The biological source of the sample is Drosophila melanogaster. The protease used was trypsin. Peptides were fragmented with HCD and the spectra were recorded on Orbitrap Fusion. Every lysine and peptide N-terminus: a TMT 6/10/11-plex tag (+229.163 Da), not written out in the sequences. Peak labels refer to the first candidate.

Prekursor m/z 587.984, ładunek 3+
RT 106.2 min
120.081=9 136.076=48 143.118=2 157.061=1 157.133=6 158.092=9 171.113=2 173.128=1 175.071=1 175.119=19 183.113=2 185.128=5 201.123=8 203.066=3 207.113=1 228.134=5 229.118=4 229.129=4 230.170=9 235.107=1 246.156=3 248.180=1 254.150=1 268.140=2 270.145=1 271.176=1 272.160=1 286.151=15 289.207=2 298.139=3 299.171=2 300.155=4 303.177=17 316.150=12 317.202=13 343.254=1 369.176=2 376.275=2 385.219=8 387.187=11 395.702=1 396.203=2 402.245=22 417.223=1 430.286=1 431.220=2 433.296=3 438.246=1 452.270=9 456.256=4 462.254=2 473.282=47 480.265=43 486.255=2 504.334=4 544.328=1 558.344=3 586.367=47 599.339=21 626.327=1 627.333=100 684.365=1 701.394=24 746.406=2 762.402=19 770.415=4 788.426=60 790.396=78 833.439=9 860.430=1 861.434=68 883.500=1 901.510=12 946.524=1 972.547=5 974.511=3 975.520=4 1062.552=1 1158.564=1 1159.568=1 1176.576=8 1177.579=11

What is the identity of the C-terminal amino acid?
That is arginine (R).

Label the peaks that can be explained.
175.119 = y1 +R | 246.156 = y2 +A | 303.177 = y3 +G | 402.245 = y4 +V | 473.282 = y5 +A | 586.367 = y6 +I | 701.394 = y7 +D | 788.426 = y8 +S | 901.510 = y9 +I | 972.547 = y10 +A | 317.202 = b1 +S | 480.265 = b2 +Y | 627.333 = b3 +F | 790.396 = b4 +Y | 861.434 = b5 +A | 974.511 = b6 +I | 1176.576 = b8 +SD | 158.092 = y1-17 | 229.129 = y2-17 | 286.151 = y3-17 | 385.219 = y4-17 | 456.256 = y5-17 | 684.365 = y7-17 | 770.415 = y8-18 | 883.500 = y9-18 | 462.254 = b2-18 | 1158.564 = b8-18 | 289.207 = a1 | 452.270 = a2 | 599.339 = a3 | 762.402 = a4 | 833.439 = a5 | 946.524 = a6 | 143.118 = internal AV-28 | 157.133 = internal AI-28 | 171.113 = internal AV | 173.128 = internal IS-28 | 175.071 = internal SD-28 | 183.113 = internal IS-18 | 185.128 = internal AI | 201.123 = internal IS | 203.066 = internal SD | 207.113 = internal YA-28 | 228.134 = internal AVG | 229.118 = internal DI | 235.107 = internal YA | 254.150 = internal AIS-18 | 272.160 = internal AIS | 298.139 = internal ISD-18 | 299.171 = internal AVGA | 300.155 = internal DIA | 316.150 = internal ISD | 387.187 = internal AISD | 120.081 = immonium F | 136.076 = immonium Y | 230.170 = tag ion | 1159.568 = b8-18 M+1 | 1177.579 = b8 M+1

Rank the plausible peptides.
- SYFYAISDIAVGAR	99%

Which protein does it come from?
Laminin subunit gamma-1 (LanB2, P15215), residues 285 to 298.

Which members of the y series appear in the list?
y1, y2, y3, y4, y5, y6, y7, y8, y9 and y10.

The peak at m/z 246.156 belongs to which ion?
You are looking at y2 at m/z 246.156, which corresponds to the last 2 residues (AR), charge 1+.

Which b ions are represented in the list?
b1, b2, b3, b4, b5, b6 and b8.